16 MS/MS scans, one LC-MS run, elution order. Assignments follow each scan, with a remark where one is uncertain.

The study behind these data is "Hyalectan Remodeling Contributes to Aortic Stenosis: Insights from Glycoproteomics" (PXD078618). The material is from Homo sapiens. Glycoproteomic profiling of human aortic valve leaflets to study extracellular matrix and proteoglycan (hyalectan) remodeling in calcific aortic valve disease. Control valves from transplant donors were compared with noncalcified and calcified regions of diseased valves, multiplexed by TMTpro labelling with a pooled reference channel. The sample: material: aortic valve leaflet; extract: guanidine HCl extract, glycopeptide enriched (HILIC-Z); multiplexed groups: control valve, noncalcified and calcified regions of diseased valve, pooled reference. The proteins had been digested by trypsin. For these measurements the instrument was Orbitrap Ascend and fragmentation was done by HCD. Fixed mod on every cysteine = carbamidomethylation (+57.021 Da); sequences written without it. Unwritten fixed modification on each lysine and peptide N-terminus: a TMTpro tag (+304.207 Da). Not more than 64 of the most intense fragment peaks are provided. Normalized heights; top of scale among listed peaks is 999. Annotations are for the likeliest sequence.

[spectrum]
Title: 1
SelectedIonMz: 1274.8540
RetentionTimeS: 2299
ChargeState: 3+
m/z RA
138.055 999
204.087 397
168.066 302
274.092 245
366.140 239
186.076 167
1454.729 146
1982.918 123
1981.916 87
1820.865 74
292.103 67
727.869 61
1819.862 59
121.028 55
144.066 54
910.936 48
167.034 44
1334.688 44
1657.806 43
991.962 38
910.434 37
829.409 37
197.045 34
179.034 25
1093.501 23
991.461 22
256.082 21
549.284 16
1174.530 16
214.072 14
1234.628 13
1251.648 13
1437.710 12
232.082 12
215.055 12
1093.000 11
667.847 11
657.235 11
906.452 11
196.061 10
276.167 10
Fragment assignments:
  138.055 HexNAc fragment oxonium
  204.087 HexNAc oxonium
  168.066 HexNAc-2H2O oxonium
  274.092 NeuAc-H2O oxonium
  366.140 HexHexNAc oxonium
  186.076 HexNAc-H2O oxonium
  1454.729 Y1
  1982.918 Y4 iso1
  1981.916 Y4
  1820.865 Y3 iso1
  292.103 NeuAc oxonium
  727.869 Y1^2
  1819.862 Y3
  144.066 HexNAc fragment oxonium
  910.936 Y3^2 iso1
  1657.806 Y2
  991.962 Y4^2 iso1
  910.434 Y3^2
  829.409 Y2^2
  991.461 Y4^2
  549.284 b2
  1251.648 Y0
  657.235 HexHexNAcNeuAc oxonium
  276.167 y2
Potential peptides: {"EDALN(HexNAc5Hex6NeuAc2)ETR selected as M+1": "90%"}
Mods: an N-glycan of composition HexNAc5Hex6NeuAc2 on N5
Cleavages seen: 2 of 7
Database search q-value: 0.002
Stretches of unproven order: E1-D2, A3-E6, T7-R8

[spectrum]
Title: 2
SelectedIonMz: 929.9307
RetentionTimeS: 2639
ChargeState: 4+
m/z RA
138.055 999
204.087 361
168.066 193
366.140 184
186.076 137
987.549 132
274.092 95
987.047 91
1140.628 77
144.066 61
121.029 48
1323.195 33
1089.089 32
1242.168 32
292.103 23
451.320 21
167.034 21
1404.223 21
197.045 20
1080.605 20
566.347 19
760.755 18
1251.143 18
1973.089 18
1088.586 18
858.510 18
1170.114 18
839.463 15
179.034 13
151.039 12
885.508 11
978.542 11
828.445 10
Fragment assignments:
  138.055 HexNAc fragment oxonium
  204.087 HexNAc oxonium
  168.066 HexNAc-2H2O oxonium
  366.140 HexHexNAc oxonium
  186.076 HexNAc-H2O oxonium
  987.549 Y1^2 iso1
  987.047 Y1^2
  144.066 HexNAc fragment oxonium
  1089.089 Y2^2 iso1
  451.320 y1
  1080.605 y6
  566.347 y2
  1973.089 Y1
  1088.586 Y2^2
  839.463 y4
  885.508 Y0^2
Potential peptides: {"NVTAQICIDK with an N-glycan of about 1947 Da, composition not settled": "90%"}

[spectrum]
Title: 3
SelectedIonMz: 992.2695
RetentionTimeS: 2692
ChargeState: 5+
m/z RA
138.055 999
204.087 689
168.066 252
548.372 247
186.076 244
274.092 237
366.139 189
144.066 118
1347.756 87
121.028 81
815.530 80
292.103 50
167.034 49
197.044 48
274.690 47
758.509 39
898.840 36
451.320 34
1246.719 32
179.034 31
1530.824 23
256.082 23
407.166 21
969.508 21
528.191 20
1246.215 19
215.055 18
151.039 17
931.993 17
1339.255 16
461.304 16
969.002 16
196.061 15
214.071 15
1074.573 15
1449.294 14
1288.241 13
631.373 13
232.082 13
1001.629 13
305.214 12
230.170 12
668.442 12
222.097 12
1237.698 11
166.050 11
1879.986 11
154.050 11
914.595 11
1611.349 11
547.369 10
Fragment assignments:
  138.055 HexNAc fragment oxonium
  204.087 HexNAc oxonium
  168.066 HexNAc-2H2O oxonium
  548.372 y2
  186.076 HexNAc-H2O oxonium
  274.092 NeuAc-H2O oxonium
  366.139 HexHexNAc oxonium
  144.066 HexNAc fragment oxonium
  1347.756 Y1^2
  815.530 y5
  292.103 NeuAc oxonium
  274.690 y2^2
  758.509 y4
  898.840 Y1^3
  451.320 y1
  1246.719 Y0^2 iso1
  528.191 Hex2HexNAc oxonium
  1246.215 Y0^2
  1074.573 Y4^3
  1449.294 Y2^2
  1001.629 y7
  305.214 cleaved tag
  668.442 b3
  914.595 y6
  1611.349 Y4^2
Potential peptides: {"LHINHNNLTESVGPLPK with an N-glycan of about 2466 Da, composition not settled": "90%"}

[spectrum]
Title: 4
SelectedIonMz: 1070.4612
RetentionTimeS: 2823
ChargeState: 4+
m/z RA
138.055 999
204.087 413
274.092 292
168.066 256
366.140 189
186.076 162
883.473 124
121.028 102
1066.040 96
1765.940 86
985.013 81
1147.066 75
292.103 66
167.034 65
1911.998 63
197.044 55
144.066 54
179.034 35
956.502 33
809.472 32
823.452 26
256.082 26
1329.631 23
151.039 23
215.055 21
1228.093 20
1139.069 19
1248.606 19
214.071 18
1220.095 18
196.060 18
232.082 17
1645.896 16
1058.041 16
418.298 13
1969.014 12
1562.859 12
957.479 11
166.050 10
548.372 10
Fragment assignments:
  138.055 HexNAc fragment oxonium
  204.087 HexNAc oxonium
  274.092 NeuAc-H2O oxonium
  168.066 HexNAc-2H2O oxonium
  366.140 HexHexNAc oxonium
  186.076 HexNAc-H2O oxonium
  883.473 Y1^2
  1066.040 Y3^2
  1765.940 Y1
  985.013 Y2^2
  1147.066 Y4^2
  292.103 NeuAc oxonium
  1911.998 Y1+Fuc
  144.066 HexNAc fragment oxonium
  956.502 Y1+Fuc^2
  809.472 b4
  1228.093 Y5^2
  1058.041 Y2+Fuc^2
  418.298 b1
  1969.014 Y2
  1562.859 Y0
Potential peptides: {"LYLDHNN(HexNAc5Hex6Fuc1NeuAc2)LTR": "90%"}
Mods: an N-glycan of composition HexNAc5Hex6Fuc1NeuAc2 on N7
Cleavages seen: 2 of 9
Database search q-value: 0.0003
Stretches of unproven order: Y2-D4, H5-R10

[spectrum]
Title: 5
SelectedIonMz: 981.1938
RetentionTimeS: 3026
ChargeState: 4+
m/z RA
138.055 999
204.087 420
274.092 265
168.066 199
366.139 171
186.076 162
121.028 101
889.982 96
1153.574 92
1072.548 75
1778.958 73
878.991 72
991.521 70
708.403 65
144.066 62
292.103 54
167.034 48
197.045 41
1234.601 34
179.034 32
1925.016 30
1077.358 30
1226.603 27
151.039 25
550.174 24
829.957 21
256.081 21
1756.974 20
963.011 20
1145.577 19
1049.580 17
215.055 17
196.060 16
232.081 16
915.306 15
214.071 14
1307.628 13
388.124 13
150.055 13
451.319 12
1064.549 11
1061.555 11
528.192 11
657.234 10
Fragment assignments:
  138.055 HexNAc fragment oxonium
  204.087 HexNAc oxonium
  274.092 NeuAc-H2O oxonium
  168.066 HexNAc-2H2O oxonium
  366.139 HexHexNAc oxonium
  186.076 HexNAc-H2O oxonium
  878.991 Y1^2
  708.403 y3
  144.066 HexNAc fragment oxonium
  292.103 NeuAc oxonium
  1756.974 Y1
  451.319 y1
  1061.555 Y3^2
  528.192 Hex2HexNAc oxonium
  657.234 HexHexNAcNeuAc oxonium
Potential peptides: {"GGNVTLPCK plus an N-glycan near 2368 Da; its composition is open": "90%"}

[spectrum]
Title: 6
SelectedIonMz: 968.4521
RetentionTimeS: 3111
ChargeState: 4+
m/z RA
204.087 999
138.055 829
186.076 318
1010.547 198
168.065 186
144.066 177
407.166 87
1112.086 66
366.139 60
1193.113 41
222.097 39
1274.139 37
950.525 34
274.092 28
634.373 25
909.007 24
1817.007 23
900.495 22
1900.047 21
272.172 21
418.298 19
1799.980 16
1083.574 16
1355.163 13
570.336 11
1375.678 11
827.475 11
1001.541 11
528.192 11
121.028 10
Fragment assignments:
  204.087 HexNAc oxonium
  138.055 HexNAc fragment oxonium
  186.076 HexNAc-H2O oxonium
  1010.547 Y1^2
  168.065 HexNAc-2H2O oxonium
  144.066 HexNAc fragment oxonium
  1112.086 Y2^2
  366.139 HexHexNAc oxonium
  1193.113 Y3^2
  1274.139 Y4^2
  634.373 b3
  909.007 Y0^2
  1817.007 Y0
  272.172 y2
  418.298 b1
  1083.574 Y1+Fuc^2
  1355.163 Y5^2
  570.336 y5
  827.475 y8
  528.192 Hex2HexNAc oxonium
Potential peptides: {"ITDIEN(HexNAc7Hex3Fuc1)GSLANIPR": "90%"}
Mods: an N-glycan of composition HexNAc7Hex3Fuc1 on N6
Cleavages seen: 5 of 13
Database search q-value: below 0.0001
Stretches of unproven order: T2-D3, I4-N6, G7-L9, A10-I12, P13-R14

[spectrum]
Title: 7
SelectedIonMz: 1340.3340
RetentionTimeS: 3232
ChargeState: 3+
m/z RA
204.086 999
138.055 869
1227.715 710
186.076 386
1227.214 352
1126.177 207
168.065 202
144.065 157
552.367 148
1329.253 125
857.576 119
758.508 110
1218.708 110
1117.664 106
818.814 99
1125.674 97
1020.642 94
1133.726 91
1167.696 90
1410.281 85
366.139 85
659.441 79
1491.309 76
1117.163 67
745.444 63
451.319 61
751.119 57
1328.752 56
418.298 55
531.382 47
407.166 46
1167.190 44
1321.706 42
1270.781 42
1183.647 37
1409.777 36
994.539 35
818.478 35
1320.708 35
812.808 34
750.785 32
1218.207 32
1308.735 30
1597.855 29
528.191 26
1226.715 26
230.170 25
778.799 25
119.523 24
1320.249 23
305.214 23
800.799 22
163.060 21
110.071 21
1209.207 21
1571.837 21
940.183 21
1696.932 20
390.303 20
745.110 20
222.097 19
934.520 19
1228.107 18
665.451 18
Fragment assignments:
  204.086 HexNAc oxonium
  138.055 HexNAc fragment oxonium
  1227.715 Y1^2 iso1
  186.076 HexNAc-H2O oxonium
  1227.214 Y1^2
  1126.177 Y0^2 iso1
  168.065 HexNAc-2H2O oxonium
  144.065 HexNAc fragment oxonium
  552.367 y2
  1329.253 Y2^2 iso1
  857.576 b5
  758.508 b4
  818.814 Y1^3 iso1
  1125.674 Y0^2
  1020.642 b6
  1133.726 b7
  1410.281 Y3^2 iso1
  366.139 HexHexNAc oxonium
  659.441 b3
  451.319 y1
  751.119 Y0^3 iso1
  1328.752 Y2^2
  418.298 b1
  531.382 b2
  1270.781 b8
  1409.777 Y3^2
  818.478 Y1^3
  750.785 Y0^3
  528.191 Hex2HexNAc oxonium
  305.214 cleaved tag
  110.071 Imm-H
  1571.837 Y5^2
  940.183 Y3^3
  390.303 a1
  665.451 y3
Potential peptides: {"LLQVVYLHSNNITK, glycosylated (about 1769 Da of glycan, composition uncertain)": "90%"}

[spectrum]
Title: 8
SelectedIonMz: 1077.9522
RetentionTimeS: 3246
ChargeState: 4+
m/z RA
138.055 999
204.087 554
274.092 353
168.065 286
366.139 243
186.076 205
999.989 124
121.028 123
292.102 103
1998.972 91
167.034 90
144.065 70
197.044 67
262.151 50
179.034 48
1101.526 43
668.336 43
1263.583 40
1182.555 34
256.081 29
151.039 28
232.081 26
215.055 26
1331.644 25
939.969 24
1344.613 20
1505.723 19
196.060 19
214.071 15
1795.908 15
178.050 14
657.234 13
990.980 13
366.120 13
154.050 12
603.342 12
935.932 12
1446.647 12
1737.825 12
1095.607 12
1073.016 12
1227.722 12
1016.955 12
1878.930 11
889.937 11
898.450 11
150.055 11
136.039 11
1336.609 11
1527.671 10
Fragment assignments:
  138.055 HexNAc fragment oxonium
  204.087 HexNAc oxonium
  274.092 NeuAc-H2O oxonium
  168.065 HexNAc-2H2O oxonium
  366.139 HexHexNAc oxonium
  186.076 HexNAc-H2O oxonium
  999.989 Y1^2
  292.102 NeuAc oxonium
  1998.972 Y1
  144.065 HexNAc fragment oxonium
  262.151 y2
  1101.526 y10
  668.336 y6
  1263.583 Y4^2
  1182.555 Y3^2
  1344.613 y12
  1795.908 Y0
  657.234 HexHexNAcNeuAc oxonium
  1073.016 Y1+Fuc^2
  898.450 Y0^2
Potential peptides: {"FEN(HexNAc4Hex6Fuc1NeuAc2)QTGFPPPDSR": "90%"}
Mods: an N-glycan of composition HexNAc4Hex6Fuc1NeuAc2 on N3
Cleavages seen: 4 of 12
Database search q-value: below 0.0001
Stretches of unproven order: E2-N3, Q4-F7, P8-D11, S12-R13

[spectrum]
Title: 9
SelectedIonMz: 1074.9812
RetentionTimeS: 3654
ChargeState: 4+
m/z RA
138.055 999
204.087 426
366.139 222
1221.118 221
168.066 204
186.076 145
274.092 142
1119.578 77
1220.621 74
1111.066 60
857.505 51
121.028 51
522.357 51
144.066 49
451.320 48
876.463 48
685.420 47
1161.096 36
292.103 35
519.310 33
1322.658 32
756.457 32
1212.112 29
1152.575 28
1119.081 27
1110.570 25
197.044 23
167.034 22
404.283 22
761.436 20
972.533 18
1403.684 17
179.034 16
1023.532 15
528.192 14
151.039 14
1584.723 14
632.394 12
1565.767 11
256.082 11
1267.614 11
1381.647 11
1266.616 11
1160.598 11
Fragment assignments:
  138.055 HexNAc fragment oxonium
  204.087 HexNAc oxonium
  366.139 HexHexNAc oxonium
  168.066 HexNAc-2H2O oxonium
  186.076 HexNAc-H2O oxonium
  274.092 NeuAc-H2O oxonium
  1220.621 Y1^2
  857.505 y5
  522.357 y2
  144.066 HexNAc fragment oxonium
  451.320 y1
  876.463 b5
  685.420 y3
  292.103 NeuAc oxonium
  519.310 b2
  756.457 y4
  1152.575 b7
  1119.081 Y0^2
  404.283 b1
  761.436 b4
  1023.532 b6
  528.192 Hex2HexNAc oxonium
  632.394 b3
  1267.614 b8 iso1
  1266.616 b8
Potential peptides: {"VDLEDFENNTAYAK carrying about 2060 Da of N-glycan of unsettled composition": "90%"}

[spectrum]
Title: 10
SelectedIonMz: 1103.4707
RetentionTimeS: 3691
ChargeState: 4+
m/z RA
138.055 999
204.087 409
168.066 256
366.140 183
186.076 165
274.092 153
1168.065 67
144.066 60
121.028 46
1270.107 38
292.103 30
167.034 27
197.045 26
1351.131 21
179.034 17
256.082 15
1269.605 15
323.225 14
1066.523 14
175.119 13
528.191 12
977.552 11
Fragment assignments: none made
Potential peptides: unassigned

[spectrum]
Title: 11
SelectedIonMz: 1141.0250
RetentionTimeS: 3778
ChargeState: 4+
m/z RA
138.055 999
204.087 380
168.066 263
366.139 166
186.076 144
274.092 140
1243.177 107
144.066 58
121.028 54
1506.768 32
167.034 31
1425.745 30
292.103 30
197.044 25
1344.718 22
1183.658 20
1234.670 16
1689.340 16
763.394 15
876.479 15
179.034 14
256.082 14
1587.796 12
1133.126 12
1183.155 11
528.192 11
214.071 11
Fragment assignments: none made
Potential peptides: no reliable match

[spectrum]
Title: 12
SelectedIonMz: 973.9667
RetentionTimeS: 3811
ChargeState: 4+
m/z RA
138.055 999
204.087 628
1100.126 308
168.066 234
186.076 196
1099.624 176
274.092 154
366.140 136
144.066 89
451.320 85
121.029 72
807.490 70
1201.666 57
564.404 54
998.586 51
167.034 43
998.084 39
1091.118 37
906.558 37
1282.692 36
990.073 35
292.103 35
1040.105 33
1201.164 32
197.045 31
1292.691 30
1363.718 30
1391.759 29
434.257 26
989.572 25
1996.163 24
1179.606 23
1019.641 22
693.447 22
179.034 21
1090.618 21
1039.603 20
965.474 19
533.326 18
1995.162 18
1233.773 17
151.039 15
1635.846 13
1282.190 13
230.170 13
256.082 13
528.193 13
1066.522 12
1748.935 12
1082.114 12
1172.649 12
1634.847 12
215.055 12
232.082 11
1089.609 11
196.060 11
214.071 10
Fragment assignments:
  138.055 HexNAc fragment oxonium
  204.087 HexNAc oxonium
  1100.126 Y1^2 iso1
  168.066 HexNAc-2H2O oxonium
  186.076 HexNAc-H2O oxonium
  1099.624 Y1^2
  274.092 NeuAc-H2O oxonium
  366.140 HexHexNAc oxonium
  144.066 HexNAc fragment oxonium
  451.320 y1
  807.490 y4
  1201.666 Y2^2 iso1
  564.404 y2
  998.586 Y0^2 iso1
  998.084 Y0^2
  906.558 y5
  1282.692 Y3^2 iso1
  292.103 NeuAc oxonium
  1201.164 Y2^2
  434.257 b1
  1996.163 Y0 iso1
  1019.641 y6
  693.447 y3
  533.326 b2
  1995.162 Y0
  1233.773 y8
  1282.190 Y3^2
  528.193 Hex2HexNAc oxonium
  1172.649 Y1+Fuc^2
  1089.609 b7
Potential peptides: {"EVN(HexNAc4Hex4Fuc1NeuAc1)DTLLVNELK": "90%"}
Mods: an N-glycan of composition HexNAc4Hex4Fuc1NeuAc1 on N3
Cleavages seen: 9 of 11
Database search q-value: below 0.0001
Stretches of unproven order: N3-D4, T5-L6

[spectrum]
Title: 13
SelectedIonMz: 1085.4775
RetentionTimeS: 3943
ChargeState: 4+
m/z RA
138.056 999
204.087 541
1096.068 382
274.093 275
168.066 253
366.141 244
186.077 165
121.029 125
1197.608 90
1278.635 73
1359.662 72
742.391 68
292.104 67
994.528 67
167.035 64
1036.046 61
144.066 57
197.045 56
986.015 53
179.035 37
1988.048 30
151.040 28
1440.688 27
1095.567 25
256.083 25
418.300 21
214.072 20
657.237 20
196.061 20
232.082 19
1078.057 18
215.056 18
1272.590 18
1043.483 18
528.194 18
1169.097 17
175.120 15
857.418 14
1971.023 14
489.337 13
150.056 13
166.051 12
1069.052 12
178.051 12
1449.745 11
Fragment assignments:
  138.056 HexNAc fragment oxonium
  204.087 HexNAc oxonium
  1096.068 Y1^2
  274.093 NeuAc-H2O oxonium
  168.066 HexNAc-2H2O oxonium
  366.141 HexHexNAc oxonium
  186.077 HexNAc-H2O oxonium
  1197.608 Y2^2
  1278.635 Y3^2
  1359.662 Y4^2
  742.391 y5
  292.104 NeuAc oxonium
  994.528 Y0^2
  144.066 HexNAc fragment oxonium
  1988.048 Y0
  1440.688 Y5^2
  418.300 b1
  657.237 HexHexNAcNeuAc oxonium
  1272.590 y10
  1043.483 y8
  528.194 Hex2HexNAc oxonium
  1169.097 Y1+Fuc^2
  175.120 y1
  857.418 y6
  489.337 b2
Potential peptides: {"LAN(HexNAc4Hex5Fuc1NeuAc2)LTQGEDQYYLR": "90%"}
Mods: an N-glycan of composition HexNAc4Hex5Fuc1NeuAc2 on N3
Cleavages seen: 7 of 13
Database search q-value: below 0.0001
Stretches of unproven order: N3-L4, T5-Q6, G7-E8, Q10-L13

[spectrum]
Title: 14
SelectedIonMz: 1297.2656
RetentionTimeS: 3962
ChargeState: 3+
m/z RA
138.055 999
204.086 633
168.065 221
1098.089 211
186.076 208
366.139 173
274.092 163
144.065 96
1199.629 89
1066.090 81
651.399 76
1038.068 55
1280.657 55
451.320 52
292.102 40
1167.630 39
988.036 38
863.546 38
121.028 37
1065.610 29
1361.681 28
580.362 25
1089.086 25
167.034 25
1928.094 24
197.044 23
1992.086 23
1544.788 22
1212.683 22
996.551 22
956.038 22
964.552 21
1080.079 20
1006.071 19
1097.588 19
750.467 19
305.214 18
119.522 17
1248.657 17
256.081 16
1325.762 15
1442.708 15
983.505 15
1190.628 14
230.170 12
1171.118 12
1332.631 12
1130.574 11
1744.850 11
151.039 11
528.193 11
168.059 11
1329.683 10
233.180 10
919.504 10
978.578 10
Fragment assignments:
  138.055 HexNAc fragment oxonium
  204.086 HexNAc oxonium
  168.065 HexNAc-2H2O oxonium
  1098.089 Y1^2
  186.076 HexNAc-H2O oxonium
  366.139 HexHexNAc oxonium
  274.092 NeuAc-H2O oxonium
  144.065 HexNAc fragment oxonium
  1199.629 Y2^2
  651.399 y3
  1280.657 Y3^2
  451.320 y1
  292.102 NeuAc oxonium
  863.546 y5
  1065.610 y7
  1361.681 Y4^2
  580.362 y2
  1992.086 Y0
  1212.683 y8
  996.551 Y0^2
  750.467 y4
  305.214 cleaved tag
  1325.762 y9
  1442.708 Y5^2
  1171.118 Y1+Fuc^2
  528.193 Hex2HexNAc oxonium
  978.578 y6
Potential peptides: {"N(HexNAc4Hex4Fuc1NeuAc1)M(ox)TLFSDLVAEK": "90%"}
Mods: an N-glycan of composition HexNAc4Hex4Fuc1NeuAc1 on N1 and oxidation on M2
Cleavages seen: 9 of 11
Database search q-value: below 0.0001
Stretches of unproven order: N1-T3

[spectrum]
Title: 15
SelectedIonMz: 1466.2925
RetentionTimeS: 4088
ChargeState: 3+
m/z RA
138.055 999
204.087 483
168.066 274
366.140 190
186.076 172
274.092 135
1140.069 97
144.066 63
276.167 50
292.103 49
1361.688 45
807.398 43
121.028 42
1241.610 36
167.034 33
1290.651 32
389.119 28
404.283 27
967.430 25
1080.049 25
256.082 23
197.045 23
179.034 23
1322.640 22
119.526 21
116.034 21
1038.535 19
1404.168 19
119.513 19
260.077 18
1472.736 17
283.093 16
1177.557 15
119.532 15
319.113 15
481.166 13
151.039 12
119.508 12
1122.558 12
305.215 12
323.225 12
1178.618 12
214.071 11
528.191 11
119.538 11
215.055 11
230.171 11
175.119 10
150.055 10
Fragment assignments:
  138.055 HexNAc fragment oxonium
  204.087 HexNAc oxonium
  168.066 HexNAc-2H2O oxonium
  366.140 HexHexNAc oxonium
  186.076 HexNAc-H2O oxonium
  274.092 NeuAc-H2O oxonium
  1140.069 Y1^2
  144.066 HexNAc fragment oxonium
  276.167 y2
  292.103 NeuAc oxonium
  1361.688 b9
  807.398 b4
  1241.610 Y2^2
  1290.651 b8
  404.283 b1
  967.430 b5
  1322.640 Y3^2
  1038.535 Y0^2
  1177.557 b7
  305.215 cleaved tag
  528.191 Hex2HexNAc oxonium
  175.119 y1
Potential peptides: {"VCQDCPLLAPLN(HexNAc6Hex5NeuAc1)DTR selected as M+1": "90%"}
Mods: an N-glycan of composition HexNAc6Hex5NeuAc1 on N12
Cleavages seen: 8 of 14
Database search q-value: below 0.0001
Stretches of unproven order: C2-D4, P6-L7, P10-D13

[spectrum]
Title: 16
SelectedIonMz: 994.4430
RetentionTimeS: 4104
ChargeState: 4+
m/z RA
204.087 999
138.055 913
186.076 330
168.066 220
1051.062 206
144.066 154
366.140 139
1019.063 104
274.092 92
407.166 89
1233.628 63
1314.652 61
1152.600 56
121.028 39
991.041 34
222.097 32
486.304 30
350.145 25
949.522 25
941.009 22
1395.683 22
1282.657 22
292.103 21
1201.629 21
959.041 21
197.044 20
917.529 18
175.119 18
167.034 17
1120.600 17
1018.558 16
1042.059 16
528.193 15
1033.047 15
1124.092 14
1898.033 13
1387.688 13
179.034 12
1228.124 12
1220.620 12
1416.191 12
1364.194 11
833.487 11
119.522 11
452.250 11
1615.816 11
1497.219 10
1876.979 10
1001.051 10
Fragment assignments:
  204.087 HexNAc oxonium
  138.055 HexNAc fragment oxonium
  186.076 HexNAc-H2O oxonium
  168.066 HexNAc-2H2O oxonium
  1051.062 Y1^2
  144.066 HexNAc fragment oxonium
  366.140 HexHexNAc oxonium
  274.092 NeuAc-H2O oxonium
  1233.628 Y3^2
  1314.652 Y4^2
  486.304 y4
  949.522 Y0^2
  1395.683 Y5^2
  292.103 NeuAc oxonium
  175.119 y1
  528.193 Hex2HexNAc oxonium
  1898.033 Y0
  833.487 y7
  452.250 b1
Potential peptides: {"M(ox)IENGSLSFLPTLR, glycosylated (about 2076 Da of glycan, composition uncertain), taking the precursor as the M+1 isotope peak": "90%"}